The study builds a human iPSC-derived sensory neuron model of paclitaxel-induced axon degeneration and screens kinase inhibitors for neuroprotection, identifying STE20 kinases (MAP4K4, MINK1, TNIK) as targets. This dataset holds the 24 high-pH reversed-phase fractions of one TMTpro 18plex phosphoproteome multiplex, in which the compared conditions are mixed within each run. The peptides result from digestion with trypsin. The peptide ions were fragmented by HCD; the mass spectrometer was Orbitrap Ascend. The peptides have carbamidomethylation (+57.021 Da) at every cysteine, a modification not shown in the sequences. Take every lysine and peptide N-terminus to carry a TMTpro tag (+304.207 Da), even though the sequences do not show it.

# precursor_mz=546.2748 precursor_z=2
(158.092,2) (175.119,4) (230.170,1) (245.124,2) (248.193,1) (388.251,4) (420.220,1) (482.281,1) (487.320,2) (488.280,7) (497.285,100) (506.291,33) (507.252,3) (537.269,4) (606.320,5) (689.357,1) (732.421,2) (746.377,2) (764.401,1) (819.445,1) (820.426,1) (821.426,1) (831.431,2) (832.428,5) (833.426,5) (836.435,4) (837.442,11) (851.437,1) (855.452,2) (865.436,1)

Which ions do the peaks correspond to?
175.12 y1 | 420.22 y4 | 507.25 y5 | 606.32 y6 | 158.09 y1-NH3 | 245.12 y2-NH3 | 487.32 b2-H3PO4 | 732.42 b5-H3PO4 | 819.45 b6-H3PO4 | 497.29 parent-H3PO4 2+ | 537.27 parent-H2O 2+

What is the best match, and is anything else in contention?
T[Phospho]VSSASR
How sure: 99%